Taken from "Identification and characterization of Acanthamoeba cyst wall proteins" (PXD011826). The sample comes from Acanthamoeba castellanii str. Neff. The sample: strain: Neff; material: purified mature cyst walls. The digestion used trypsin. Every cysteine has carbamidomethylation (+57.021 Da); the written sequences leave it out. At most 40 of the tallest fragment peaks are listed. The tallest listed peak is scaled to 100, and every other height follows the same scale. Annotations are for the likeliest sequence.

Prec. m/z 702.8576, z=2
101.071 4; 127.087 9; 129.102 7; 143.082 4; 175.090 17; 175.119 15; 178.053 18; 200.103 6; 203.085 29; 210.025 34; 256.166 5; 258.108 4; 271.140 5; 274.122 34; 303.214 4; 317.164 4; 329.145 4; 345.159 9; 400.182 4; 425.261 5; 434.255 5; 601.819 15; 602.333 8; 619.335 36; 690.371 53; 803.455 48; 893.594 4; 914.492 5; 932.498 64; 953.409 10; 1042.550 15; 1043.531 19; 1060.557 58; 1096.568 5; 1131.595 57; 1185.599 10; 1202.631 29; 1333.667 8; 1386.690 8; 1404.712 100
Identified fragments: 175.119: y1 +R; 303.214: y2 +K; 434.255: y3 +M; 619.335: y5 +GQ; 690.371: y6 +A; 803.455: y7 +L; 932.498: y8 +E; 1060.557: y9 +Q; 1131.595: y10 +A; 1202.631: y11 +A; 601.819: y11(2+); 1333.667: y12 +M; 203.085: b2 +AM; 274.122: b3 +A; 345.159: b4 +A; 914.492: y8-H2O; 1042.550: y9-H2O; 1043.531: y9-NH3; 1185.599: y11-NH3; 175.090: a2; 317.164: a4; 1404.712: precursor; 143.082: internal AA; 200.103: internal AQ; 258.108: internal QE; 271.140: internal AAQ; 329.145: internal AQE; 400.182: internal AAQE; 101.071: Q immonium
Candidate sequences:
* AMAAQELAGQMKR: 0.99
Modified residues: none
Chemical formula: C57H101N19O18S2
Calculated mass: 1403.7013 Da
Precursor mass error: -0.5 ppm
Intensity explained: 85%
Backbone bonds with an ion: 11 of 12
Protein match: Uncharacterized protein (ACA1_142840, L8HBI7)
Position in protein: 325-337
Protein's organism: Acanthamoeba castellanii
Precursor neutral mass: 1403.701 Da